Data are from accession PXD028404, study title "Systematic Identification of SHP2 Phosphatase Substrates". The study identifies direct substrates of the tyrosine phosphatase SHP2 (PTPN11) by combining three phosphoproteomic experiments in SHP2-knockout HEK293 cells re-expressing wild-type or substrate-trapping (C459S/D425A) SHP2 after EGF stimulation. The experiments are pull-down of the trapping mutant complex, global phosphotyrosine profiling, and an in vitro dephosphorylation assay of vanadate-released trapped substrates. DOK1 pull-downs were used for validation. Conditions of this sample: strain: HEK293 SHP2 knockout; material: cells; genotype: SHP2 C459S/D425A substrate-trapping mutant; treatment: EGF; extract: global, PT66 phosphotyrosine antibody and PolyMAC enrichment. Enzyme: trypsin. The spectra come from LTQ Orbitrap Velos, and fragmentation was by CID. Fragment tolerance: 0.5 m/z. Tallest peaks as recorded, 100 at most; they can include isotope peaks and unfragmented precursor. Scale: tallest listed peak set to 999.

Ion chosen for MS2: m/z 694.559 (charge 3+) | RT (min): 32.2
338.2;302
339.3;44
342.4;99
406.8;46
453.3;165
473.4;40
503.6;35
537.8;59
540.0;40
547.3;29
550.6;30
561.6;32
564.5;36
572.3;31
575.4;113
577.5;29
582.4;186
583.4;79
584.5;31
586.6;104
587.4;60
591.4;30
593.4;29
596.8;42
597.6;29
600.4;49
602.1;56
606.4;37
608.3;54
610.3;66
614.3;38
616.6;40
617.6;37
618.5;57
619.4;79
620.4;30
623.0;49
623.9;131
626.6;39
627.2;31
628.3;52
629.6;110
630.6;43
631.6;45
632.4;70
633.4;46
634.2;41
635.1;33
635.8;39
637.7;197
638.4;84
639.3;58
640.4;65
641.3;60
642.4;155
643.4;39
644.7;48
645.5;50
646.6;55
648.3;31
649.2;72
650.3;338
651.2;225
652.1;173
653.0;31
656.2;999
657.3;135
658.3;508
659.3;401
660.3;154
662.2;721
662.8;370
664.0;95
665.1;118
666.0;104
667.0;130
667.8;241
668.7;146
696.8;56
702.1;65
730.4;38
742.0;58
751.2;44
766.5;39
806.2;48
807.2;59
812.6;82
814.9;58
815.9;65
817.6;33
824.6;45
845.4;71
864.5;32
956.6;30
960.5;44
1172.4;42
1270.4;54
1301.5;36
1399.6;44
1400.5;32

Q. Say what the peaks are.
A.
338.2  y2
453.3  y3
582.4  y4
342.4  y5^2+
812.6  y6
619.4  y9^2+
960.5  b8
1270.4  b10
667.8  y10-18^2+
575.4  b5-98
1172.4  b10-98
586.6  b10-98^2+
1301.5  b11-98
656.2  b5-17 or y11-98^2+
662.2  precursor-98^3+
583.4  y4 isotope

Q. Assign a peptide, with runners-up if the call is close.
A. FNDS(ph)EGDDT(ph)EETEDYR (0.98)

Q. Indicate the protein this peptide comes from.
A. Bcl-2-associated transcription factor 1 (BCLAF1, Q9NYF8), residues 394 to 409.